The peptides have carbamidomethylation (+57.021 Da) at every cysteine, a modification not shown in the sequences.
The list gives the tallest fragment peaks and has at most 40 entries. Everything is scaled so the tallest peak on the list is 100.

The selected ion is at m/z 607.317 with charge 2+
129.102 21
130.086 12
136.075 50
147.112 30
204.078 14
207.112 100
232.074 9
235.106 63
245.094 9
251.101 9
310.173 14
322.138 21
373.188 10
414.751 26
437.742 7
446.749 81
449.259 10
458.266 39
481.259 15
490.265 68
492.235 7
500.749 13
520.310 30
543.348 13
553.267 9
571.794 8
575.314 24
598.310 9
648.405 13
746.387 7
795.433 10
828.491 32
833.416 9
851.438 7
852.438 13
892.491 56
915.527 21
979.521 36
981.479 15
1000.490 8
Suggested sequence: AYSPM[+15.9949]KPLYK, probability 99%
Formula: C57H88N12O15S; Share of listed intensity explained: 86%; Source protein: 26S proteasome non-ATPase regulatory subunit 1 (rpn-2, Q18115); Species: Caenorhabditis elegans
Peak identities:
y1 +K 147.11
y2 +Y 310.17
y4 +PL 520.31
y5 +K 648.41
y6 +M[+15.9949] 795.43
y7 +P 892.49
y7++ 446.75
y8 +S 979.52
y8++ 490.27
y9++ +Y 571.79
b2 +AY 235.11
b3 +S 322.14
y1-H2O 129.10
y1-NH3 130.09
y7-CH4SO 828.49
y7-CH4SO++ 414.75
y8-CH4SO 915.53
y8-CH4SO++ 458.27
y8-H2O++ 481.26
a2 207.11
precursor-CH4SO++ 575.31
precursor-H2O++ 598.31
PM[+15.9949] internal 245.09
YS internal 251.10
PM[+15.9949]K internal 373.19
PM[+15.9949]KPLY internal 746.39
Imm-Y 136.08

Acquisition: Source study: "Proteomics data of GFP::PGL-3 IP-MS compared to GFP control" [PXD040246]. The biological material was derived from Caenorhabditis elegans. Sample conditions: material: embryos; treatment: heat stress (26 °C); extract: GFP-Trap immunoprecipitation. The proteins had been digested by trypsin. Mass spectrometer Orbitrap Exploris 480, fragmentation HCD.